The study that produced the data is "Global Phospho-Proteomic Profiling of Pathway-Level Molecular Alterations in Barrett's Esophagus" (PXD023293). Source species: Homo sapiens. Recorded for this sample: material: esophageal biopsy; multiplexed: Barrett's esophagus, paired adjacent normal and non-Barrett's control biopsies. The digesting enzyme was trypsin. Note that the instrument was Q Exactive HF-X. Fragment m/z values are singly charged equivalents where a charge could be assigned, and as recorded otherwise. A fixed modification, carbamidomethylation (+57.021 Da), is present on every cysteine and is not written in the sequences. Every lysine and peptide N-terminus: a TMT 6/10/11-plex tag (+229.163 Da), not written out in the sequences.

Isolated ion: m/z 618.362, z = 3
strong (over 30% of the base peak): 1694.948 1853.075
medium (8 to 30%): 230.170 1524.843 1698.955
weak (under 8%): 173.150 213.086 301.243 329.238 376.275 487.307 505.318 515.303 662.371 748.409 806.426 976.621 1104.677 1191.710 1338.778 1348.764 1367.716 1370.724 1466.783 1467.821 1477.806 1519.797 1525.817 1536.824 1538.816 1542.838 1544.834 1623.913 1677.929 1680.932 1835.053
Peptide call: VGEFSGANKEK (0.99)
Modified residues: only the fixed ones | Explained intensity: 59% | Bonds covered: 9 of 10 | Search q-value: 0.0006 | Precursor neutral mass: 1852.064 Da | Residues the ladder does not order: N8-K9
Identified fragments:
230.17	whole tag
301.24	a1
329.24	b1
376.28	y1
487.31	a3
505.32	y2
515.30	b3
662.37	b4
806.43	b6
976.62	y4
1104.68	y6
1191.71	y7
1338.78	y8
1348.76	b9
1467.82	y9
1477.81	b10
1524.84	y10
1853.08	precursor